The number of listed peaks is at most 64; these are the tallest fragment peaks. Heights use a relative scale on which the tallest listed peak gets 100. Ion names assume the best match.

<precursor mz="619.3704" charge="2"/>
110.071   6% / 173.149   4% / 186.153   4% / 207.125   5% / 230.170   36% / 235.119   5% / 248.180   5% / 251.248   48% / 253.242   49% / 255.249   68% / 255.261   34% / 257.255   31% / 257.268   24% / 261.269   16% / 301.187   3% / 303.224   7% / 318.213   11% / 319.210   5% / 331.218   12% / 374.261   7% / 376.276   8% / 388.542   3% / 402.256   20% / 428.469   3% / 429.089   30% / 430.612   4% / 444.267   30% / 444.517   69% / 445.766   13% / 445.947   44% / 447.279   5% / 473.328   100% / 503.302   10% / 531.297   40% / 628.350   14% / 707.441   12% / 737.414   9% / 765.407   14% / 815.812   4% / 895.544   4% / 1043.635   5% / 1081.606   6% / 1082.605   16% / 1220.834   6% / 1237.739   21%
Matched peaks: 376.276 (y1 +K[TMT6plex]) | 473.328 (y2 +P) | 707.441 (y4 +PH) | 331.218 (b1 +[TMT6plex]-T) | 402.256 (b2 +A) | 531.297 (b3 +E) | 628.350 (b4 +P) | 765.407 (b5 +H) | 303.224 (a1) | 374.261 (a2) | 503.302 (a3) | 737.414 (a5) | 110.071 (immonium H) | 230.170 (cleaved tag)
Best hit: [TMT6plex]-TAEPHPK[TMT6plex] - 0.99
Theoretical neutral mass: 1236.7232 Da
Precursor error: +2.4 ppm
Matched intensity: 34%
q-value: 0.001
Observed mass: 1236.726 Da
Order not fixed by the main ion series: none

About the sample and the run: The sample is from Cyprinodon variegatus. Digested with trypsin. Acquisition instrument: LTQ Orbitrap Elite.